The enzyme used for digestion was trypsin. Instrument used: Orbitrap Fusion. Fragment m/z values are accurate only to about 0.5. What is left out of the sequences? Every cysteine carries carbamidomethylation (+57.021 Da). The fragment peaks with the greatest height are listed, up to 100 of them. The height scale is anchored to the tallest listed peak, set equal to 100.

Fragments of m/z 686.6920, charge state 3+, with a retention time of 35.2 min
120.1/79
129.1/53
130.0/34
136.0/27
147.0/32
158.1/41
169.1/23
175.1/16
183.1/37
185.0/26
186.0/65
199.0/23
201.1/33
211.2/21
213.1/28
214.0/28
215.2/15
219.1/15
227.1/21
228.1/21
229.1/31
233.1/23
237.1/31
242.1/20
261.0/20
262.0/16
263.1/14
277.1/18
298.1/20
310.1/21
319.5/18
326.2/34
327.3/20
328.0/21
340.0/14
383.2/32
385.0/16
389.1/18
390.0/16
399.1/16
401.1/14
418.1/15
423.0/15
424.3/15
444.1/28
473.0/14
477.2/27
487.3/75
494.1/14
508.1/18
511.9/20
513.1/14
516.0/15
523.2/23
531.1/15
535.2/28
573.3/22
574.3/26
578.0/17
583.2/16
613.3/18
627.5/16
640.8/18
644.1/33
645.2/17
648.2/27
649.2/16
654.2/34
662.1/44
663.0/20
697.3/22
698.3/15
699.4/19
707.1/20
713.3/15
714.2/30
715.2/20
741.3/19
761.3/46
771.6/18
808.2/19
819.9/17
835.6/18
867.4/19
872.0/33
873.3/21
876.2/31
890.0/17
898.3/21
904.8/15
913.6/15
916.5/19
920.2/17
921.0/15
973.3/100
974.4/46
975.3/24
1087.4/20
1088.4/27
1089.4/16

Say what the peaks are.
120.1 → Imm-F
129.1 → y1-H2O
147.0 → y1
158.1 → a2 or b3^2+
186.0 → b2
242.1 → y2-H2O
389.1 → y3-H2O
444.1 → b4
487.3 → y8^2+
535.2 → y4
644.1 → b6-H2O
645.2 → b6-H2O iso1
648.2 → y5
662.1 → b6
663.0 → b6 iso1
761.3 → y6
872.0 → b8 or y15^2+
876.2 → y7
973.3 → y8
974.4 → y8 iso1
1087.4 → y9

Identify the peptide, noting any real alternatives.
NAEEMSPIVNPDILQFIK - firm, 99%

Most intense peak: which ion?
For m/z 973.3, the assignment is y8: the last 8 residues (PDILQFIK), charge 1+.